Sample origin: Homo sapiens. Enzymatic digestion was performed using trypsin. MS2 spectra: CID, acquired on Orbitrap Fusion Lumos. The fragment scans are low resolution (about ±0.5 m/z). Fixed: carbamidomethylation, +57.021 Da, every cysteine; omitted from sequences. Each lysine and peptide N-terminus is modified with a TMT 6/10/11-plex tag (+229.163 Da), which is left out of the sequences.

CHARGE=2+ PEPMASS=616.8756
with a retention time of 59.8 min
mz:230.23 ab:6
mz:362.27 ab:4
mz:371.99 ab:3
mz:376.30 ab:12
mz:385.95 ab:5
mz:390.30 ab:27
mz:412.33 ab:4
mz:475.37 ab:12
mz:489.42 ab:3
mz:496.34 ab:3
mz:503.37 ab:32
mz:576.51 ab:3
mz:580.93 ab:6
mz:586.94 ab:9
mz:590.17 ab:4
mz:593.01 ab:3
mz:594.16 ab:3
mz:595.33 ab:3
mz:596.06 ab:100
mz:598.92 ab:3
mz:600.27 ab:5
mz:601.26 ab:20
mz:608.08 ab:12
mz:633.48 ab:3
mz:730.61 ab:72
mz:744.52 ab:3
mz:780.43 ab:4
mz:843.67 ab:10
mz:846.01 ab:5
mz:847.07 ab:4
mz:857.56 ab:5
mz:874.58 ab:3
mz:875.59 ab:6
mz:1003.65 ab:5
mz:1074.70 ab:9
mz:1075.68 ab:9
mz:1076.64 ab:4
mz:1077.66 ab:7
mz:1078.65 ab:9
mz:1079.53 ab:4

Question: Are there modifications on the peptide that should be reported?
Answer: None to report.

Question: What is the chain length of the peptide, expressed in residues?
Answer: 7 residues in total.

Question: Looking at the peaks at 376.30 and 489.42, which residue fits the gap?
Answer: Measured gap 113.12 versus residue mass 113.08: a match to leucine or isoleucine (L/I).

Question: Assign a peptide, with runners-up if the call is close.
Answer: CIPGSIK (secure, 99%)

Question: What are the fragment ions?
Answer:
376.30,y1 +K
489.42,y2 +I
576.51,y3 +S
633.48,y4 +G
730.61,y5 +P
843.67,y6 +I
390.30,b1 +C
503.37,b2 +I
600.27,b3 +P
744.52,b5 +GS
857.56,b6 +I
362.27,a1
475.37,a2
608.08,parent-H2O++

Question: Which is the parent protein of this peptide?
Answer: Histone-lysine N-methyltransferase, H3 lysine-36 specific (NSD1, Q96L73), residues 442 to 448.